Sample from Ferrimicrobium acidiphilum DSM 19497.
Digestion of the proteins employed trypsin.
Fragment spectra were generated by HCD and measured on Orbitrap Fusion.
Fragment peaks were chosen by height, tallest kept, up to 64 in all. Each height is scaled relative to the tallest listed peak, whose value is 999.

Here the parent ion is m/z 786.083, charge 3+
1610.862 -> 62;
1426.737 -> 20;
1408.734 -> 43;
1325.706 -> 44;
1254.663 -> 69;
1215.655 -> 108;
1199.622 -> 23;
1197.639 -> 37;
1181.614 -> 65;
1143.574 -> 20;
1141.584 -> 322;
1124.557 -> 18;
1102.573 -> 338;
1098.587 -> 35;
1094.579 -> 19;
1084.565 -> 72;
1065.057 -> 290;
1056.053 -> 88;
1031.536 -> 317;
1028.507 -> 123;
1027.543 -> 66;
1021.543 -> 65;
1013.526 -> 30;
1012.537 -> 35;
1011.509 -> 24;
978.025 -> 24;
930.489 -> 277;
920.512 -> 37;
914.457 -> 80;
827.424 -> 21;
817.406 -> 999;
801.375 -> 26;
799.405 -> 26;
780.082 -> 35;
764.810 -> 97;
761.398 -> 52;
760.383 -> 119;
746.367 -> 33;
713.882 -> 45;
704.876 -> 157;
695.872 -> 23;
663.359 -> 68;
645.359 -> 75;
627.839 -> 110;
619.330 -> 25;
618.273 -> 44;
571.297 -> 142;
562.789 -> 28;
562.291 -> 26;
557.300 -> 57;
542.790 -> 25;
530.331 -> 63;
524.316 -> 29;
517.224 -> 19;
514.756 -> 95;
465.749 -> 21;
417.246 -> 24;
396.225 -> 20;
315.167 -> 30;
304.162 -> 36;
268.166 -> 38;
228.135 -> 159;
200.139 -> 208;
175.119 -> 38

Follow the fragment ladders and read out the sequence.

The neutral mass of the precursor (m/z 786.083, 3+) is 2355.227 Da.

Reading the y ions from the C-terminus, with water plus a proton (19.018) as the start:
y1 175.119: +156.101 = R
y2 304.162: +129.043 = E
y3 417.246: +113.084 = L/I
y4 530.331: +113.085 = L/I
y5 645.359: +115.028 = D
y6 760.383: +115.024 = D
y7 817.406: +57.023 = G
y8 930.489: +113.083 = L/I
y9 1031.536: +101.047 = T
y10 1102.573: +71.037 = A
y11 1215.655: +113.082 = L/I
y? 1610.862: +395.207 = an open gap
The gap from the last y ion to the whole peptide (MH+) is 745.37, which corresponds to an open gap

b ions: N-terminus first, starting mass one proton (1.007):
b2 228.135: +227.128 = a gap consistent with A + R, or L/I + N, or Q + V
b3 315.167: +87.032 = S
b5 517.224: +202.057 = a gap consistent with D + S
b6 618.273: +101.049 = T
b7 746.367: +128.094 = K
b? 1028.507: +282.140 = an open gap
b? 1141.584: +113.077 = L/I
b? 1254.663: +113.079 = L/I
b? 1325.706: +71.043 = A

That gives [227.128]S[202.057]TK[282.140]LLATLGDDLLER; these steps do not settle the rest. I and L are not distinguished.

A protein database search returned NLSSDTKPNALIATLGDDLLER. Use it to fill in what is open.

227.128 = NL (calculated 227.127)
202.057 = SD (calculated 202.059)
282.140 = PNA (calculated 282.133)
Its calculated mass is 2355.228 Da, and the precursor gives 2355.227.

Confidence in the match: confident, 99%
Fragment matches:
- y7+, 817.406
- y10+, 1102.573
- b11+, 1141.584
- y9+, 1031.536
- y20++, 1065.057
- y8+, 930.489
- a2+, 200.139
- b2+, 228.135
- b14-H2O++, 704.876
- b11++, 571.297
- b10+, 1028.507
- y6+, 760.383
- b12++, 627.839
- y11+, 1215.655
- b10++, 514.756
- y20-H2O++, 1056.053
- y5+, 645.359
- y10-H2O+, 1084.565
- b12+, 1254.663
- b13++, 663.359
- y19++, 1021.543
- y4+, 530.331
- y15+, 1610.862
- b14++, 713.882
- b13+, 1325.706
- b6+, 618.273
- b14-H2O+, 1408.734
- y1+, 175.119
- y11-H2O+, 1197.639
- y17++, 920.512
- y2+, 304.162
- y19-H2O++, 1012.537
- parent-H2O+++, 780.082
- b7+, 746.367
- b3+, 315.167
- y9-H2O+, 1013.526
- b11-H2O++ M+1, 562.789
- b11-H2O++, 562.291
- y10-H2O++, 542.790
- b12-NH3++, 619.330
- y3+, 417.246
- y18++, 978.025
- y8++, 465.749
- int(PNAL), 396.225
- b5+, 517.224
- b11-NH3+, 1124.557